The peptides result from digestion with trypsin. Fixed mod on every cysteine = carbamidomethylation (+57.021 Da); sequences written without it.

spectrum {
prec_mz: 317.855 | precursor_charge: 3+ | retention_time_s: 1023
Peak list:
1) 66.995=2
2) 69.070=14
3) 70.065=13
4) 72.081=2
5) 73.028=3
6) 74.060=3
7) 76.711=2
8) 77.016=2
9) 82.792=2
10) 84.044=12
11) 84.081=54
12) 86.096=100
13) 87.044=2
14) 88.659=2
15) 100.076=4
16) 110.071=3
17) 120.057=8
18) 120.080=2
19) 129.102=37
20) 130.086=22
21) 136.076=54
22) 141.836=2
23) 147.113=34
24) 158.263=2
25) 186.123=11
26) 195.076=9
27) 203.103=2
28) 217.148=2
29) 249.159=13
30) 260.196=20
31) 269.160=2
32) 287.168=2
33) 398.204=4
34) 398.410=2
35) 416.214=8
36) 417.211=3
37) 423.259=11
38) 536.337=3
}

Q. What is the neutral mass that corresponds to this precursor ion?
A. With 1.00728 as the proton mass, (m/z − 1.00728) × 3 = 950.543 Da.

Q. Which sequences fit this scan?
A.
  GKTEIYLK (99%)

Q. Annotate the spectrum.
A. 147.113 is y(1)+, 74.060 is y(1)++, 260.196 is y(2)+, 423.259 is y(3)+, 536.337 is y(4)+, 186.123 is b(2)+, 287.168 is b(3)+, 416.214 is b(4)+, 129.102 is y(1)-H2O+, 130.086 is y(1)-NH3+, 269.160 is b(3)-H2O+, 398.204 is b(4)-H2O+, 84.044 is immonium E-H2O, 84.081 is immonium K-NH3, 86.096 is immonium L/I, 136.076 is immonium Y

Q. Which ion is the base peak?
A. The peak at m/z 86.096 comes from immonium L/I, that is, the immonium ion of leucine or isoleucine.

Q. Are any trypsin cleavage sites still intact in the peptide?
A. 1: after K2.

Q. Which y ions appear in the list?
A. y1, y2, y3 and y4.

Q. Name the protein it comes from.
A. DNA gyrase subunit B (gyrB, P55992, Helicobacter pylori), residues 537 to 544.